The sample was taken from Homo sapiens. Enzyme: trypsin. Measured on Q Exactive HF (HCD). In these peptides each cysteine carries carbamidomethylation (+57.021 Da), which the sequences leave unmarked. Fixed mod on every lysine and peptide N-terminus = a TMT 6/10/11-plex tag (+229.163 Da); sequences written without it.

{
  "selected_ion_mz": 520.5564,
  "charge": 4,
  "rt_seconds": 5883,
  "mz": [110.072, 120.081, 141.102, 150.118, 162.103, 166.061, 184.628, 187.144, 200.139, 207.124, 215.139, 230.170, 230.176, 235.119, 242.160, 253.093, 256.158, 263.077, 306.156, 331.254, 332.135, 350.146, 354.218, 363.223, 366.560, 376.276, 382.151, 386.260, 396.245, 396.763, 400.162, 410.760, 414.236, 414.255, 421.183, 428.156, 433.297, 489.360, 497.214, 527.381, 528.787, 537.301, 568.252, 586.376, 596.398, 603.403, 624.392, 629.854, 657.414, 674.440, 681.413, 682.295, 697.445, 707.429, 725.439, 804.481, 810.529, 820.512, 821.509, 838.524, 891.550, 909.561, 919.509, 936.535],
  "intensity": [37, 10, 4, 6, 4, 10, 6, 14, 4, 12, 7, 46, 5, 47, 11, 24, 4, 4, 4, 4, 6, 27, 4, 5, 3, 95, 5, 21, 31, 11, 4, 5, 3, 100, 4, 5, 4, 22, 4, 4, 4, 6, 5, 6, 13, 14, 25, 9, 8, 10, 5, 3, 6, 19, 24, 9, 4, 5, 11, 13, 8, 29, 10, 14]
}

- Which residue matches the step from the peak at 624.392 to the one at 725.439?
  The difference is 101.047, which corresponds to threonine (T), residue mass 101.048.

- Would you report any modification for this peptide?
  No, nothing to report.

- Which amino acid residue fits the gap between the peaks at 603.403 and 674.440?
  Gap of 71.037 observed, consistent with residue mass 71.037 for alanine (A).

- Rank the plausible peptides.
  PSPLTLAPHDFANIK, 99%

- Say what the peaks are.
  y(1) +K = 376.276; y(2) +I = 489.360; y(3) +N = 603.403; y(4) +A = 674.440; y(5) +F = 821.509; y(6) +D = 936.535; y(7)++ +H = 537.301; b(2) +PS = 414.255; b(4) +PL = 624.392; b(5) +T = 725.439; b(6) +L = 838.524; b(7) +A = 909.561; b(10)++ +PHD = 629.854; y(3)-NH3 = 586.376; y(4)-NH3 = 657.414; y(5)-NH3 = 804.481; y(6)-NH3 = 919.509; y(7)-NH3++ = 528.787; b(2)-H2O = 396.245; b(5)-H2O = 707.429; b(6)-H2O = 820.512; b(7)-H2O = 891.550; a(2) = 386.260; a(4) = 596.398; a(5) = 697.445; a(6) = 810.529; int(LT-CO) = 187.144; int(PH-CO) = 207.124; int(LT) = 215.139; int(PH) = 235.119; int(HD) = 253.093; int(APH) = 306.156; int(PHD) = 350.146; int(HDF) = 400.162; int(APHD) = 421.183; int(PHDF) = 497.214; int(PHDFA) = 568.252; int(PHDFAN) = 682.295; Imm-H = 110.072; Imm-F = 120.081; intact tag = 230.170

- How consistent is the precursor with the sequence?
  A theoretical m/z of 520.5555 puts the error at +1.7 ppm.

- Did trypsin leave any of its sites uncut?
  Missed cleavages: none.

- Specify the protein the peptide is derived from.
  Coatomer subunit beta (COPB1, P53618), residues 772 to 786.